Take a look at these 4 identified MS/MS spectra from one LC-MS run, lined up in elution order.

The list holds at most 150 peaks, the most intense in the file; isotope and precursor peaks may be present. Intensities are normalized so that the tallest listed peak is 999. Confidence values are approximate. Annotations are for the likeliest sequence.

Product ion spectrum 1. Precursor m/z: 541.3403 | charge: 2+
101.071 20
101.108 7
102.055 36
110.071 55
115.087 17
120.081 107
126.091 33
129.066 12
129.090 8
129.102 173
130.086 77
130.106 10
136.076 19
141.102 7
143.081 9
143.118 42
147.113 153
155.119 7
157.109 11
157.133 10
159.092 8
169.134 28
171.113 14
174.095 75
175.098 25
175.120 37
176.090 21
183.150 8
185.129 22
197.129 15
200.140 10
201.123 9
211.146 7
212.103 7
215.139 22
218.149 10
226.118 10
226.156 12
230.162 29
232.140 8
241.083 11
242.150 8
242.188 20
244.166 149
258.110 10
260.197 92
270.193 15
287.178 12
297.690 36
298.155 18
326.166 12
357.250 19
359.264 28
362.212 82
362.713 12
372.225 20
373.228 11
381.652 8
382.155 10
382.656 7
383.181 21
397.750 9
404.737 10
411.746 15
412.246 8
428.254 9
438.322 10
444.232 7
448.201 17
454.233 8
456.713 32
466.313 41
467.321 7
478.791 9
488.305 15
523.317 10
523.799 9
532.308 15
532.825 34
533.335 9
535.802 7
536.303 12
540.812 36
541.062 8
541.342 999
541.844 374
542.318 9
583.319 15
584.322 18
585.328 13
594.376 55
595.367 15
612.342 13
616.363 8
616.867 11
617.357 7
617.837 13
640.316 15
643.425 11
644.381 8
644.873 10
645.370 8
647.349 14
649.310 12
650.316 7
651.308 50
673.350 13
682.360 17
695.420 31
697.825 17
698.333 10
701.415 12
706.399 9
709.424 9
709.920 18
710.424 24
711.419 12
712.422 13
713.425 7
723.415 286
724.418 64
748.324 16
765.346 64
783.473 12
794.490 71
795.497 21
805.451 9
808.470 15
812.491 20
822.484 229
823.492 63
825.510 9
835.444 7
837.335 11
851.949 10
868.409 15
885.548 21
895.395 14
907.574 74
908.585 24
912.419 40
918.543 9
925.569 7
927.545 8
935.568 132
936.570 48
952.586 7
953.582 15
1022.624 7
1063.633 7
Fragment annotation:
147.113: y1+
260.197: y2+
359.264: y3+
488.305: y4+
616.363: y5+
812.491: y7+
925.569: y8+
270.193: b2+
466.313: b4+
594.376: b5+
297.690: b5++
723.415: b6+
362.212: b6++
822.484: b7+
411.746: b7++
935.568: b8+
129.102: y1-H2O+
130.086: y1-NH3+
242.188: y2-H2O+
805.451: b7-NH3+
918.543: b8-NH3+
438.322: a4+
695.420: a6+
794.490: a7+
907.574: a8+
532.825: parent-NH3++
541.342: parent++
169.134: internal PV-CO
183.150: internal LP-CO
197.129: internal PV
211.146: internal LP
258.110: internal QE
454.233: internal PVQE
101.071: imm. Q
101.108: imm. K
102.055: imm. E
130.106: y1-H2O+ M+1
362.713: b6++ M+1
412.246: b7++ M+1
467.321: b4+ M+1
541.844: parent++ M+1
724.418: b6+ M+1
795.497: a7+ M+1
823.492: b7+ M+1
908.585: a8+ M+1
936.570: b8+ M+1
Assignment: RLPVQEVLK (0.99)
Elemental formula: C49H88N14O13; Share of listed intensity explained: 65%; Bond coverage: 7 of 8

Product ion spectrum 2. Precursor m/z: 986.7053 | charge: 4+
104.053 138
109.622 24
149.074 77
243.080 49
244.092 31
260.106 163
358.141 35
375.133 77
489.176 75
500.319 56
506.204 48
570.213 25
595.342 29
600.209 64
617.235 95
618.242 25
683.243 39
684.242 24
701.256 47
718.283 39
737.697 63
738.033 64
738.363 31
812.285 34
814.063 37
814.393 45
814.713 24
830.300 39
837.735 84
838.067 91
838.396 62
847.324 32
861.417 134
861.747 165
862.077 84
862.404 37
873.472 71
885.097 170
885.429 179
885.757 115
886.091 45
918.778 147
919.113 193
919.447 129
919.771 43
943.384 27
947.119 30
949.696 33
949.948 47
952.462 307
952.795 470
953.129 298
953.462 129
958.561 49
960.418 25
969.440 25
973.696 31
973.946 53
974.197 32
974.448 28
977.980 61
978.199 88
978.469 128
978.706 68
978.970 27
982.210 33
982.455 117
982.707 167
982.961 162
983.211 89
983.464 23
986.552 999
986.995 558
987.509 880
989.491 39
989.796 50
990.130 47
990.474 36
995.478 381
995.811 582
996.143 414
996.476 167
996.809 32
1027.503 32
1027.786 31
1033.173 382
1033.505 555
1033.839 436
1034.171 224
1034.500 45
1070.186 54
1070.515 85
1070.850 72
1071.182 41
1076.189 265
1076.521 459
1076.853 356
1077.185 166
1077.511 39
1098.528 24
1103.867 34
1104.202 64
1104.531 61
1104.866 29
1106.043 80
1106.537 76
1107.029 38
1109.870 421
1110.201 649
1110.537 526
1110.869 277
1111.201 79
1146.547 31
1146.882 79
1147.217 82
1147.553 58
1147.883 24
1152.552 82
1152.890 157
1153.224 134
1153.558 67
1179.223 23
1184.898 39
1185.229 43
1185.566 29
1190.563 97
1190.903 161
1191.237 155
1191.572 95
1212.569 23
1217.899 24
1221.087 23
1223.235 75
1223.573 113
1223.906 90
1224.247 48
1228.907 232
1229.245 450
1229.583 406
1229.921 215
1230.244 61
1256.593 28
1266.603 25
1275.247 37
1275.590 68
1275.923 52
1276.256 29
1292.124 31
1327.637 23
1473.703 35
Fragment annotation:
595.342: y10++
1106.043: y20++
737.697: y20+++
814.063: y22+++
837.735: y23+++
861.417: y24+++
885.097: y25+++
918.778: y26+++
952.462: y27+++
995.478: y28+++
1033.173: y29+++
1076.189: y30+++
1109.870: y31+++
1152.552: y32+++
1190.563: y33+++
1228.907: y34+++
260.106: b2+
375.133: b3+
489.176: b4+
617.235: b5+
718.283: b6+
847.324: b7+
960.418: b8+
243.080: b2-NH3+
600.209: b5-NH3+
701.256: b6-NH3+
830.300: b7-NH3+
943.384: b8-NH3+
982.210: parent-H2O++++
982.455: parent-NH3++++
244.092: internal QD
104.053: imm. M
618.242: b5+ M+1
738.033: y20+++ M+1
738.363: y20+++ M+2
814.393: y22+++ M+1
838.067: y23+++ M+1
838.396: y23+++ M+2
861.747: y24+++ M+1
862.077: y24+++ M+2
885.429: y25+++ M+1
885.757: y25+++ M+2
886.091: y25+++ M+3
919.113: y26+++ M+1
919.447: y26+++ M+2
952.795: y27+++ M+1
953.129: y27+++ M+2
953.462: y27+++ M+3
982.707: parent-NH3++++ M+1
982.961: parent-NH3++++ M+2
983.211: parent-NH3++++ M+3
995.811: y28+++ M+1
996.143: y28+++ M+2
996.476: y28+++ M+3
1033.505: y29+++ M+1
1033.839: y29+++ M+2
1034.171: y29+++ M+3
1076.521: y30+++ M+1
1076.853: y30+++ M+2
1077.185: y30+++ M+3
1106.537: y20++ M+1
1107.029: y20++ M+2
1110.201: y31+++ M+1
1110.537: y31+++ M+2
1110.869: y31+++ M+3
1152.890: y32+++ M+1
1153.224: y32+++ M+2
1153.558: y32+++ M+3
1190.903: y33+++ M+1
1191.237: y33+++ M+2
1191.572: y33+++ M+3
1229.245: y34+++ M+1
1229.583: y34+++ M+2
1229.921: y34+++ M+3
Assignment: MQDNQTELETTAAANDTSCSCPSARELAVTRFQQAR (0.90)
Elemental formula: C158H259N51O61S3; Share of listed intensity explained: 70%; Bond coverage: 15 of 35

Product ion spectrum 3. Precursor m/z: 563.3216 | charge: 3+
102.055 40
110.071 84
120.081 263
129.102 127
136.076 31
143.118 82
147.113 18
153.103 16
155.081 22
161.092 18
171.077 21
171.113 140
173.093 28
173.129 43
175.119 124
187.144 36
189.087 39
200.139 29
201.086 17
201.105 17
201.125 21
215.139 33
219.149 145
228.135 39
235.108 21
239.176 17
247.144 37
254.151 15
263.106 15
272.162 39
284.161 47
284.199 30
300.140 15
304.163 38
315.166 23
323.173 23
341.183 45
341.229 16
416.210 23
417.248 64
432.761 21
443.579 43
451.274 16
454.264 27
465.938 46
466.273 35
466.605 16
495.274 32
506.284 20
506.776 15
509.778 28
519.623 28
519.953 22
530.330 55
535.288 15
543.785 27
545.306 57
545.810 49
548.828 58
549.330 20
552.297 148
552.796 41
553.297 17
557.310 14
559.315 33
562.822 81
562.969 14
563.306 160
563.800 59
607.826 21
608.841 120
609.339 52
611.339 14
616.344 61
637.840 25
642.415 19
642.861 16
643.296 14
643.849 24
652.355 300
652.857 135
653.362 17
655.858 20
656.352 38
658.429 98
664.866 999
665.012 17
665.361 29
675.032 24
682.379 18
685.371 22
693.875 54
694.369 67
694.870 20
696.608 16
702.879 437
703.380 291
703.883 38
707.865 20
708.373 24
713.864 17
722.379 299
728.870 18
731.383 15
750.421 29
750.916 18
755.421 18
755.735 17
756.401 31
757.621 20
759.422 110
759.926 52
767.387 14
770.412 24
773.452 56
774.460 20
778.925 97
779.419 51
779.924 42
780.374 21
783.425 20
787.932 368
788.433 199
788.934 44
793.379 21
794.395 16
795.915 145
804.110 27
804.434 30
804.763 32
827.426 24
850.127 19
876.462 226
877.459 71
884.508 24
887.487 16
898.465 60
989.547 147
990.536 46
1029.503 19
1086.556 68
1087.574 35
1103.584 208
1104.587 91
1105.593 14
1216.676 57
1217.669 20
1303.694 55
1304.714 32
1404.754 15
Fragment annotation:
175.119: y1+
304.163: y2+
417.248: y3+
530.330: y4+
658.429: y5+
773.452: y6+
876.462: y7+
989.547: y8+
495.274: y8++
1103.584: y9+
552.297: y9++
1216.676: y10+
608.841: y10++
1303.694: y11+
652.355: y11++
1404.754: y12+
702.879: y12++
759.422: y13++
787.932: y14++
171.113: b2+
284.199: b3+
1086.556: y9-NH3+
543.785: y9-NH3++
643.849: y11-NH3++
693.875: y12-H2O++
694.369: y12-NH3++
750.421: y13-H2O++
778.925: y14-H2O++
153.103: b2-H2O+
454.264: b5-H2O+
682.379: b7-NH3+
898.465: b9-NH3+
143.118: a2+
557.310: parent-H2O+++
161.092: internal TS-CO
171.077: internal TS-H2O
173.129: internal SL-CO
187.144: internal LT-CO
189.087: internal TS
200.139: internal LN-CO
201.125: internal SL
215.139: internal LT
228.135: internal LN
254.151: internal GLT-H2O
272.162: internal GLT
315.166: internal SLN
102.055: imm. E
552.796: y9++ M+1
553.297: y9++ M+2
609.339: y10++ M+1
652.857: y11++ M+1
653.362: y11++ M+2
694.870: y12-NH3++ M+1
703.380: y12++ M+1
703.883: y12++ M+2
750.916: y13-H2O++ M+1
759.926: y13++ M+1
774.460: y6+ M+1
788.433: y14++ M+1
788.934: y14++ M+2
877.459: y7+ M+1
1104.587: y9+ M+1
1105.593: y9+ M+2
1217.669: y10+ M+1
Assignment: LGLTSLNLCDKLLER (0.99)
Elemental formula: C73H130N20O23S; Share of listed intensity explained: 53%; Bond coverage: 14 of 14

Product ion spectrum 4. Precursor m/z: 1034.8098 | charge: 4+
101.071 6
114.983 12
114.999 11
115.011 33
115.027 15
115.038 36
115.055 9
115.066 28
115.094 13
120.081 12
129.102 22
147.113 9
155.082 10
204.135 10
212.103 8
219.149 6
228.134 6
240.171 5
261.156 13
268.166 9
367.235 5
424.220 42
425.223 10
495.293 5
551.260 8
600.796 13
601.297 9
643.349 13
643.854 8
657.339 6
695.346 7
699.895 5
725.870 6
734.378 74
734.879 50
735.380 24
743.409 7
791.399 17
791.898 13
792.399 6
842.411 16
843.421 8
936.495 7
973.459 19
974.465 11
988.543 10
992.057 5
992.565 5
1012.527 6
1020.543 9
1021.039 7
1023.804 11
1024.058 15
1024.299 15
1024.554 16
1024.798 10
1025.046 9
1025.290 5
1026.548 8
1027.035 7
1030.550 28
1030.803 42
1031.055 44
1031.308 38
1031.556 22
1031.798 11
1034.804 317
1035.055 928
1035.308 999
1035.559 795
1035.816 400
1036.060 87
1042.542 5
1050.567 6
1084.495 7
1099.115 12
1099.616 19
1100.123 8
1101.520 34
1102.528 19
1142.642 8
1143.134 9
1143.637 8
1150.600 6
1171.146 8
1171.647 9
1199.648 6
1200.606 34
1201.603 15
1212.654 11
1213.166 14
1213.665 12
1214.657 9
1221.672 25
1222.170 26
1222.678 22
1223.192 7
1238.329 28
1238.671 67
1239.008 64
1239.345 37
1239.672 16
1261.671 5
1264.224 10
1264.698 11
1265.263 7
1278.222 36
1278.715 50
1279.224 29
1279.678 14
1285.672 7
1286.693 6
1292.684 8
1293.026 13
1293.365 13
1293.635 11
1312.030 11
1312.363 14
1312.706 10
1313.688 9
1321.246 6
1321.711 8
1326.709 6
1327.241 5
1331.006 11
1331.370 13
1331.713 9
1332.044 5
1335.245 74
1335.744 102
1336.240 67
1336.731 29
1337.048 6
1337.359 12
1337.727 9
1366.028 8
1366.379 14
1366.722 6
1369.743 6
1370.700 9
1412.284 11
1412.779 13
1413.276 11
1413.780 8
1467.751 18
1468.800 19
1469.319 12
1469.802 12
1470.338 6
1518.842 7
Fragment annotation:
147.113: y1+
204.135: y2+
261.156: y3+
424.220: y4+
695.346: y6+
842.411: y7+
973.459: y8+
1101.520: y9+
551.260: y9++
1200.606: y10+
600.796: y10++
1313.688: y11+
657.339: y11++
1370.700: y12+
1467.751: y13+
734.378: y13++
791.399: y14++
1027.035: y19++
1369.743: y25++
1150.600: y32+++
988.543: b9+
1285.672: b12+
643.349: b12++
699.895: b13++
743.409: b14++
992.057: b18++
1099.115: b20++
1142.642: b21++
1171.146: b22++
1221.672: b23++
1278.222: b24++
1335.245: b25++
1412.284: b27++
1468.800: b28++
1238.329: b34+++
1292.684: b35+++
129.102: y1-H2O+
1084.495: y9-NH3+
725.870: y13-NH3++
1212.654: b23-H2O++
1326.709: b25-NH3++
219.149: a2+
1030.550: parent-NH3++++
1034.804: parent++++
155.082: internal PG
212.103: internal NP
228.134: internal IN
268.166: internal PGL
367.235: internal PGLV
495.293: internal PGLVQ
101.071: imm. Q
120.081: imm. F
425.223: y4+ M+1
601.297: y10++ M+1
643.854: b12++ M+1
734.879: y13++ M+1
735.380: y13++ M+2
791.898: y14++ M+1
792.399: y14++ M+2
843.421: y7+ M+1
974.465: y8+ M+1
992.565: b18++ M+1
1030.803: parent-NH3++++ M+1
1031.055: parent-NH3++++ M+2
1031.308: parent-NH3++++ M+3
1035.055: parent++++ M+1
1035.308: parent++++ M+2
1035.559: parent++++ M+3
1099.616: b20++ M+1
1100.123: b20++ M+2
1102.528: y9+ M+1
1143.134: b21++ M+1
1143.637: b21++ M+2
1171.647: b22++ M+1
1201.603: y10+ M+1
1222.170: b23++ M+1
1222.678: b23++ M+2
1238.671: b34+++ M+1
1239.008: b34+++ M+2
1239.345: b34+++ M+3
1278.715: b24++ M+1
1279.224: b24++ M+2
1293.026: b35+++ M+1
1293.365: b35+++ M+2
1335.744: b25++ M+1
1336.240: b25++ M+2
1336.731: b25++ M+3
1412.779: b27++ M+1
1413.276: b27++ M+2
1413.780: b27++ M+3
Assignment: FVNGLRVTTPEAISIVERTLSGTINPGLVQMFRDYGGK (0.99)
Elemental formula: C184H299N51O55S; Share of listed intensity explained: 81%; Bond coverage: 24 of 37

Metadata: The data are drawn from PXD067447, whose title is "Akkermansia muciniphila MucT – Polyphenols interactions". Sample source (organism): Akkermansia muciniphila ATCC BAA-835. Peptides were generated by digestion with trypsin. Setup: Orbitrap Exploris 480, HCD.